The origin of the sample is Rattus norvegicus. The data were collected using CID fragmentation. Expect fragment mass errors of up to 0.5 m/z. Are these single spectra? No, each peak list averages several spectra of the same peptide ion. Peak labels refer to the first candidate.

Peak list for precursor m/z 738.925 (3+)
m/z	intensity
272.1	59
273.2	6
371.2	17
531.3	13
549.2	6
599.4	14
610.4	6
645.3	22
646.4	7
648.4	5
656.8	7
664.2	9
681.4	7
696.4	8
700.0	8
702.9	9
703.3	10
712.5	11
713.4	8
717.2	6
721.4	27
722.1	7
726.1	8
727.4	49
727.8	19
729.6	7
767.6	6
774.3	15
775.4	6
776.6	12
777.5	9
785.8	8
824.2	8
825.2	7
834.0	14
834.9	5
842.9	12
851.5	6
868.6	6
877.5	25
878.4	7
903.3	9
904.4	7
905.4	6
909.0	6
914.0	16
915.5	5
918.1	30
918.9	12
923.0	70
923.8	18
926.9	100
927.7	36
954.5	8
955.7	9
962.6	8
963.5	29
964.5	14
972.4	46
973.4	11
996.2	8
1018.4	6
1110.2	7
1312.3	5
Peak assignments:
- y2, 272.1
- y3, 371.2
- y4, 531.3
- y5, 645.3
- y6, 774.3
- y7, 903.3
- y8, 1018.4
- y10++, 610.4
- y12++, 696.4
- b5, 549.2
- b6, 664.2
- b7, 824.2
- b9, 996.2
- b10, 1110.2
- b11++, 599.4
- b12, 1312.3
- b12++, 656.8
- b13++, 721.4
- b14++, 785.8
- b15++, 842.9
- b16++, 923.0
- b17++, 972.4
- b16-H2O++, 914.0
- b17-H2O++, 963.5
- y13++ or b14-H2O++, 776.6
- y14++ or b15-H2O++, 834.0
- y5 iso1, 646.4
- y6 iso1, 775.4
Putative IDs:
1. C[+57.0215]DGTDDC[+57.0215]GDNSDEENC[+57.0215]VPR (confidence 99%)
Modified residues: carbamidomethylation on C1, carbamidomethylation on C7 and carbamidomethylation on C16; Theoretical neutral mass: 2213.7532 Da; Share of listed intensity explained: 48%; Backbone bonds with an ion: 12 of 18; Stretches of unproven order: C1-D5, G8-D9, P18-R19